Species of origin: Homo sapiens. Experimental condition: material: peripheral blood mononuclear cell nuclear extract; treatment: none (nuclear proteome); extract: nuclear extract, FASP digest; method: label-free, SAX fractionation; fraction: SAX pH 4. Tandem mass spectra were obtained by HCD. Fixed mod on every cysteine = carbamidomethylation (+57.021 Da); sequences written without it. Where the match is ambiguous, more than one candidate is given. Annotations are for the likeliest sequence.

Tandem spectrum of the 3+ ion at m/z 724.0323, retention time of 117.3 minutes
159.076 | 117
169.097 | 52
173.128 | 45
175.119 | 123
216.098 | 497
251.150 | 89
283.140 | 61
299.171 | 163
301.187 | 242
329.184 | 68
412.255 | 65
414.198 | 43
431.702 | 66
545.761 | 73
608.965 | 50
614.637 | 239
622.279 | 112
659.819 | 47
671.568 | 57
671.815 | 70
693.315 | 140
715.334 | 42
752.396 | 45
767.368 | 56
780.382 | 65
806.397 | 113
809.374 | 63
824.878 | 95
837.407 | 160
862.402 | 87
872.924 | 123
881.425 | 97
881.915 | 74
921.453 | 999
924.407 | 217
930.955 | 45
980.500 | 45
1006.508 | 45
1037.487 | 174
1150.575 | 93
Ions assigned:
175.119,y1
862.402,y7
431.702,y7^2
545.761,y9^2
659.819,y11^2
780.382,y13^2
837.407,y14^2
872.924,y15^2
921.453,y16^2
1006.508,y18^2
159.076,b2
216.098,b3
329.184,b4
715.334,y12-NH3^2
301.187,a4
169.097,PA internal
283.140,PAN internal
299.171,ANI internal
Proposed peptide: TGGLPANIQLDIDGDRETER [99%]
Mods: none
Calculated monoisotopic mass: 2169.0662 Da
Share of listed intensity explained: 60%
Bonds covered: 10 of 19
From protein: Ras GTPase-activating protein 3 (RASA3, Q14644)
Residues: 713-732